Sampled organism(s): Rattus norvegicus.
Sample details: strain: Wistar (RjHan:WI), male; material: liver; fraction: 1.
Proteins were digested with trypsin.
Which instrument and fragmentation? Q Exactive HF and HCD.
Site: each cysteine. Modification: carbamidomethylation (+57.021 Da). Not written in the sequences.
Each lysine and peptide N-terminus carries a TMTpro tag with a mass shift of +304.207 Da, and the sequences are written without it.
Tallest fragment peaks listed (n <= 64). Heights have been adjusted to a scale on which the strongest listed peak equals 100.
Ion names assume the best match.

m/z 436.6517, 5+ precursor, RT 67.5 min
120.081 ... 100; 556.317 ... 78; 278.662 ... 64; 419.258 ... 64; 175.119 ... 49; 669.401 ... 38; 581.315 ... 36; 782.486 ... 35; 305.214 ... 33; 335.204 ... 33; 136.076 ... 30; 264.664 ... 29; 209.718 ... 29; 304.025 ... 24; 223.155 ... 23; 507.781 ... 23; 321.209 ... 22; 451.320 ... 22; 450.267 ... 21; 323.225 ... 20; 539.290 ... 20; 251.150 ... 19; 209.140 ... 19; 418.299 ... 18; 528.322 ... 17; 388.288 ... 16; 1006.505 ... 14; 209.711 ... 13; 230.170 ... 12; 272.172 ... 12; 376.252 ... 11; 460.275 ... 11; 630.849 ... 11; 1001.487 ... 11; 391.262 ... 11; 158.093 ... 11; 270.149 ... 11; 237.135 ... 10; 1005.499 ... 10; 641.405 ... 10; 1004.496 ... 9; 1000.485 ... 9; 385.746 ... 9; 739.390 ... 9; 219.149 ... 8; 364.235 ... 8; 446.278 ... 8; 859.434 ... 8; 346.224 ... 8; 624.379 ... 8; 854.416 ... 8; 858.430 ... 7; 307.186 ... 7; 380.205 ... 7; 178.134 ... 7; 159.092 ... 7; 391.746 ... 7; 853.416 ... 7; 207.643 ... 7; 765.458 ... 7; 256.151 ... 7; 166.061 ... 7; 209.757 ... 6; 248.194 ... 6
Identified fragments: 175.12 y1 +R | 385.75 y3++ +YK | 450.27 y4++ +E | 507.78 y5++ +D | 581.32 y6++ +F | 630.85 y7++ +V | 419.26 b1 +N | 556.32 b2 +H | 278.66 b2++ | 669.40 b3 +L | 335.20 b3++ | 782.49 b4 +L | 391.75 b4++ | 460.28 b5++ +H | 307.19 b5+++ | 158.09 y1-NH3 | 539.29 b2-NH3 | 270.15 b2-NH3++ | 765.46 b4-NH3 | 391.26 a1 | 528.32 a2 | 641.41 a3 | 209.14 int(HV-CO) | 223.16 int(HL-CO) | 237.14 int(HV) | 251.15 int(HL) | 364.24 int(HLL) | 120.08 Imm-F | 136.08 Imm-Y | 305.21 intact tag
Peptide: NHLLHVFDEYKR
Probability: 0.99
Other candidates: none
Precursor error: +1.2 ppm; Intensity explained: 67%; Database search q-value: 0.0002; Protein match: Annexin A4 (Anxa4, P55260); Position in protein: 203-214; Measured neutral mass: 2178.222 Da